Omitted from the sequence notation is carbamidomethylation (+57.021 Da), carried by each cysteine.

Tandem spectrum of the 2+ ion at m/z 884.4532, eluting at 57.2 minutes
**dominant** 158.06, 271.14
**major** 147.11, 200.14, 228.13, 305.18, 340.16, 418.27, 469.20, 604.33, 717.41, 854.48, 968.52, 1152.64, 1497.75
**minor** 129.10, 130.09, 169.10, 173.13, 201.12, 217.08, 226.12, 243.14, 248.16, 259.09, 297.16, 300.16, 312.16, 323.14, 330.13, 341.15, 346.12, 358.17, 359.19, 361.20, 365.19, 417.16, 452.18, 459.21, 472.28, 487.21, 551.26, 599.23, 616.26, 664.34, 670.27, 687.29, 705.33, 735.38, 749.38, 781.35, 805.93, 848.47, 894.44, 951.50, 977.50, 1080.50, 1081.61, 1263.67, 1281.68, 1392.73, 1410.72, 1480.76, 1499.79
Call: (carb)-NISEEALNHLGEIGTK (prob. 90%)
Calculated monoisotopic mass: 1766.8799 Da
Precursor mass error: +6.8 ppm
Explained intensity: 80%
From protein: RuvB-like 1 (RUVBL1, Q9Y265)
Location: 385-400
Organism: Homo sapiens
Precursor neutral mass: 1766.892 Da
Order not fixed by the main ion series: G11-E12
Identified fragments: b1 at 158.06 | b2 at 271.14 | y6 at 604.33 | y3 at 305.18 | y9 at 968.52 | y14 at 1497.75 | y11 at 1152.64 | y4 at 418.27 | LN internal at 228.13 | y7 at 717.41 | y8 at 854.48 | LN-CO internal at 200.14 | b3-H2O at 340.16 | b4-H2O at 469.20 | y1 at 147.11 | b3 at 358.17 | SEE internal at 346.12 | b5 at 616.26 | y12 at 1281.68 | a2 at 243.14 | b3-NH3 at 341.15 | y2 at 248.16 | y1-H2O at 129.10 | y13 at 1410.72 | SEEA internal at 417.16 | y14 2+ at 749.38 | SE internal at 217.08 | b6 at 687.29 | EE internal at 259.09 | y1-NH3 at 130.09 | LNH internal at 365.19 | IS internal at 201.12 | b5-NH3 at 599.23 | y12-H2O at 1263.67 | LGE internal at 300.16 | EEA internal at 330.13 | b4 at 487.21 | b6-NH3 at 670.27 | ISEE internal at 459.21 | y15 2+ at 805.93 | IS-CO internal at 173.13

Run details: organism=Homo sapiens. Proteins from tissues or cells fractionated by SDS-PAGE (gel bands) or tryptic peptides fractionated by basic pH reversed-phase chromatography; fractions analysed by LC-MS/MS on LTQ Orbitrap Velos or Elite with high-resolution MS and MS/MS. Experimental condition: clinical group: histologically normal; time: adult; material: monocytes; extract: basic reversed-phase peptide fractionation; method: basic reversed-phase fractionation, LTQ Orbitrap Elite; fraction: 09. Tandem mass spectra were obtained by HCD.